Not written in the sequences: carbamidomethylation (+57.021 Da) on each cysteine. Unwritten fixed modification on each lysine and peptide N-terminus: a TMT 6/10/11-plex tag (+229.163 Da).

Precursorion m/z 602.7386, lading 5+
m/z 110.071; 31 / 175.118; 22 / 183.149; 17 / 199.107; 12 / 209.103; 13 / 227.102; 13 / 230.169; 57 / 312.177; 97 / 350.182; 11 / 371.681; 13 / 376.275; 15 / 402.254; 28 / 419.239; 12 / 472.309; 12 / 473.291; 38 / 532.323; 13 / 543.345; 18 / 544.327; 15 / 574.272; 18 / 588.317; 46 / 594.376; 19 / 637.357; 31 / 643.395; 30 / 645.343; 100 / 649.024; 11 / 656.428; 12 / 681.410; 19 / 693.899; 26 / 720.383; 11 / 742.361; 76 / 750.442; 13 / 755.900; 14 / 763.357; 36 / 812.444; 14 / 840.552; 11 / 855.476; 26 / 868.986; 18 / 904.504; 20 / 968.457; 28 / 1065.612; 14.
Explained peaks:
- 175.118: y1
- 312.177: y2
- 574.272: y4
- 742.361: y6
- 371.681: y6(2+)
- 968.457: y8
- 720.383: y10(2+)
- 755.900: y11(2+)
- 812.444: y12(2+)
- 868.986: y13(2+)
- 904.504: y14(2+)
- 649.024: y15(3+)
- 402.254: b2
- 473.291: b3
- 588.317: b4
- 645.343: b5
- 855.476: b7
- 1065.612: b9
- 637.357: b11(2+)
- 693.899: b12(2+)
- 750.442: b13(2+)
- 681.410: b16(3+)
- 199.107: PE-28 internal
- 209.103: HA internal
- 227.102: PE internal
- 419.239: PIHA internal
- 472.309: NK internal
- 532.323: PIHAL internal
- 543.345: ANK internal
- 656.428: LANK internal
- 110.071: H immonium
- 230.169: cleaved tag
First choice: TAADGPLPIHALLANKPEPAFDHR - 99%
Mods: only the fixed ones | Monoisotopic mass: 3008.6602 Da | Error: -1.2 ppm | Matched intensity: 85% | Backbone bonds with an ion: 16 of 23 | Organism: Chaetomium thermophilum | Precursor neutral mass: 3008.657 Da

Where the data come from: The sample material stems from Thermochaetoides thermophila. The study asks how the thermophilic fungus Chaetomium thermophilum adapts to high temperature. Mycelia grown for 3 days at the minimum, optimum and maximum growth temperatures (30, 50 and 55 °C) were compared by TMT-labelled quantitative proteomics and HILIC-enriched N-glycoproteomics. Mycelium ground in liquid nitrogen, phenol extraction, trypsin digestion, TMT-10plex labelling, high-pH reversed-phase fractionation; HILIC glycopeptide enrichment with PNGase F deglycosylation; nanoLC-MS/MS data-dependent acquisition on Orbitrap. Conditions of this sample: strain: CGMCC 3.17990; material: mycelium; medium: CCM medium; time: 3 days growth; temperature: 30, 50 and 55 °C mixed in one TMT set; fraction: 14. Digestion was done with trypsin. Tandem mass spectra were obtained on Q Exactive Plus by means of HCD fragmentation.